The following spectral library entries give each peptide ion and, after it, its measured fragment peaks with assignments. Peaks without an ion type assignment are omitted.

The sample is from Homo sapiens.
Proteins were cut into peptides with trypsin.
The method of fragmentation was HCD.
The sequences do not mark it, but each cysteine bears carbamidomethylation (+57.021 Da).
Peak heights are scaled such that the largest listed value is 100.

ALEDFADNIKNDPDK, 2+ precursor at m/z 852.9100
m/z 120.08 (I 17) Imm-F
m/z 129.10 (I 8) y1-H2O
m/z 130.09 (I 8) y1-NH3
m/z 147.11 (I 20) y1
m/z 157.13 (I 55) a2
m/z 185.13 (I 59) b2
m/z 262.14 (I 8) y2
m/z 314.17 (I 6) b3
m/z 358.16 (I 6) int LED
m/z 359.19 (I 100) y3
m/z 392.14 (I 5) int EDF
m/z 429.20 (I 19) b4
m/z 463.19 (I 6) int EDFA
m/z 588.26 (I 23) y5
m/z 716.36 (I 24) y6
m/z 943.49 (I 23) y8
m/z 989.46 (I 6) b9
m/z 1041.49 (I 6) y9-NH3
m/z 1058.50 (I 19) y9
m/z 1276.63 (I 18) y11
m/z 1346.62 (I 30) b12
m/z 1391.64 (I 8) y12
m/z 1520.70 (I 8) y13
P(correct): 99%

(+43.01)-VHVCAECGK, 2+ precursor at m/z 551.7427
m/z 84.04 (I 5) Imm-E-H2O
m/z 84.08 (I 19) Imm-K-NH3
m/z 101.11 (I 1) Imm-K
m/z 102.06 (I 5) Imm-E
m/z 110.07 (I 77) Imm-H
m/z 115.09 (I 8) a1
m/z 129.10 (I 25) y1-H2O
m/z 130.09 (I 9) y1-NH3
m/z 133.04 (I 7) Imm-C(cam)
m/z 143.08 (I 1) b1
m/z 147.11 (I 16) y1
m/z 186.12 (I 6) y2-H2O
m/z 204.13 (I 17) y2
m/z 209.14 (I 33) int HV-CO
m/z 232.08 (I 1) int CA
m/z 237.13 (I 76) int HV
m/z 252.15 (I 3) a2
m/z 260.11 (I 2) int VC
m/z 280.14 (I 76) b2
m/z 347.14 (I 2) y3-NH3
m/z 351.22 (I 1) a3
m/z 361.12 (I 6) int CAE
m/z 364.16 (I 36) y3
m/z 379.21 (I 14) b3
m/z 460.19 (I 2) int VCAE
m/z 475.20 (I 6) y4-H2O
m/z 480.70 (I 100) y8^2
m/z 493.21 (I 11) y4
m/z 521.15 (I 2) int CAEC
m/z 539.24 (I 8) b4
m/z 543.23 (I 10) parent-NH3^2
m/z 564.24 (I 18) y5
m/z 610.28 (I 6) b5
m/z 706.26 (I 2) y6-H2O
m/z 707.25 (I 7) y6-NH3
m/z 724.28 (I 87) y6
m/z 739.31 (I 6) b6
m/z 823.34 (I 82) y7
m/z 960.40 (I 4) y8
P(correct): 99%

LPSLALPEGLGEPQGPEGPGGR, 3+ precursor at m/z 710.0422
m/z 102.06 (I 12) Imm-E
m/z 187.07 (I 12) int EG
m/z 226.12 (I 36) int PQ
m/z 227.10 (I 9) int PE
m/z 283.14 (I 12) int PQG
m/z 284.12 (I 8) int PEG
m/z 298.18 (I 6) b3
m/z 369.21 (I 8) int PSLA
m/z 386.21 (I 6) y4
m/z 443.24 (I 27) y5
m/z 464.29 (I 6) b5-H2O
m/z 476.24 (I 12) y10^2
m/z 482.30 (I 25) b5
m/z 567.39 (I 7) a6
m/z 572.28 (I 7) y6
m/z 583.27 (I 27) int PEGLGE
m/z 595.38 (I 25) b6
m/z 669.33 (I 39) y7
m/z 726.35 (I 83) y8
m/z 837.39 (I 6) y9-NH3
m/z 854.41 (I 18) y9
m/z 878.50 (I 25) b9
m/z 951.47 (I 100) y10
m/z 1048.60 (I 9) b11
m/z 1137.53 (I 19) y12
m/z 1177.64 (I 22) b12
m/z 1178.65 (I 22) b12 M+1
P(correct): 99%

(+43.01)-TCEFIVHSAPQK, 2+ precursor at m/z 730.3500
m/z 110.07 (I 65) Imm-H
m/z 120.08 (I 16) Imm-F
m/z 129.10 (I 82) y1-H2O
m/z 130.09 (I 20) y1-NH3
m/z 133.04 (I 53) Imm-C(cam)
m/z 145.06 (I 14) b1
m/z 147.11 (I 63) y1
m/z 209.14 (I 62) int VH-CO
m/z 226.12 (I 52) int PQ
m/z 237.13 (I 52) int VH
m/z 258.15 (I 11) y2-NH3
m/z 262.09 (I 16) int CE-CO
m/z 275.17 (I 10) y2
m/z 287.08 (I 36) b2-H2O
m/z 290.08 (I 36) int CE
m/z 305.09 (I 10) b2
m/z 372.23 (I 97) y3
m/z 434.14 (I 78) b3
m/z 437.15 (I 16) int CEF
m/z 443.26 (I 33) y4
m/z 530.29 (I 51) y5
m/z 581.21 (I 41) b4
m/z 667.35 (I 77) y6
m/z 766.42 (I 100) y7
m/z 879.51 (I 52) y8
m/z 1026.58 (I 44) y9
m/z 1070.47 (I 12) b9-H2O
m/z 1155.62 (I 43) y10
P(correct): 90%